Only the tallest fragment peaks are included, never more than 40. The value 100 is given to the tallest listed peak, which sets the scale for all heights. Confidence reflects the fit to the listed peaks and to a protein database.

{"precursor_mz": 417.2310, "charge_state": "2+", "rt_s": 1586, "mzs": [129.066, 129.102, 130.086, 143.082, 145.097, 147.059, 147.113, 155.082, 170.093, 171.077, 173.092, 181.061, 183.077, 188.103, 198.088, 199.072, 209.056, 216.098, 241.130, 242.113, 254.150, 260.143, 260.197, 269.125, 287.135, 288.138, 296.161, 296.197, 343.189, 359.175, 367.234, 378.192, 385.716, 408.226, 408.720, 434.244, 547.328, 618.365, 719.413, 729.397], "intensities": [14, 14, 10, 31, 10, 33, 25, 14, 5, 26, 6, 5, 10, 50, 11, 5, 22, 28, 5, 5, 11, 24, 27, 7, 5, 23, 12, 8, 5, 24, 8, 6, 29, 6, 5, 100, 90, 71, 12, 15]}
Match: NTAIC[Propionamide]IK (0.90)
PTMs: propionamide on C5
Error: -0.3 ppm
Organism: Plasmodium falciparum
Observed mass: 832.447 Da
Stretches of unproven order: none
Peaks accounted for:
129.102	y1-H2O
130.086	y1-NH3
145.097	internal TA-CO
147.113	y1
155.082	internal TA-H2O
173.092	internal TA
188.103	a2
198.088	b2-H2O
199.072	b2-NH3
216.098	b2
260.143	internal IC[Propionamide]-CO
260.197	y2
269.125	b3-H2O
287.135	b3
288.138	internal IC[Propionamide]
359.175	internal AIC[Propionamide]
408.226	precursor-H2O²⁺
408.720	precursor-NH3²⁺
434.244	y3
547.328	y4
618.365	y5
719.413	y6

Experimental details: The sample material stems from Plasmodium falciparum 3D7. Schizont lysates were immunoprecipitated with anti-HA magnetic beads, separated by SDS-PAGE, and Coomassie bands were excised and digested in-gel with trypsin. Nano-LC on a C18 EasySpray column, DDA on an Orbitrap Fusion Lumos. Experimental condition: material: schizonts (in human erythrocytes); extract: anti-HA immunoprecipitate, SDS-PAGE gel band; fraction: gel band B. Protease used: trypsin. Data were collected with HCD fragmentation on Orbitrap Fusion Lumos.